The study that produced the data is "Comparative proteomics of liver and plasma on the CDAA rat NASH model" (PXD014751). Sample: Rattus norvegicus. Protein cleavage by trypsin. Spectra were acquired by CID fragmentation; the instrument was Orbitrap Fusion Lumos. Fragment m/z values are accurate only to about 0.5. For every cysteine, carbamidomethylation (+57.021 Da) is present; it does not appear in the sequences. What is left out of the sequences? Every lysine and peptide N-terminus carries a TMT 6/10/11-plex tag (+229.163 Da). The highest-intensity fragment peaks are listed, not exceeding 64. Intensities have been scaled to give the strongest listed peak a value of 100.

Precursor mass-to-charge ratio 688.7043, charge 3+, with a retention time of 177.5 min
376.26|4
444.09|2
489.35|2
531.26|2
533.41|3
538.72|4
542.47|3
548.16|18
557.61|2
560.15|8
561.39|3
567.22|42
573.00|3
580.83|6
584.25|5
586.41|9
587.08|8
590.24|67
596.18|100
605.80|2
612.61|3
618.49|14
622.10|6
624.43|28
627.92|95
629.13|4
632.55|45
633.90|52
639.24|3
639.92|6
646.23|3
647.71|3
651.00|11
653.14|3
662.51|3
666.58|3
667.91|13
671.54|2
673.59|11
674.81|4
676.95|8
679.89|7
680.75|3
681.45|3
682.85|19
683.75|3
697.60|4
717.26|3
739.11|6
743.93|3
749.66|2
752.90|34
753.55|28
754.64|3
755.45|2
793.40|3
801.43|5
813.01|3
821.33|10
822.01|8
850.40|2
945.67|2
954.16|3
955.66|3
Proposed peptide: not identified
Measured neutral mass: 2063.091 Da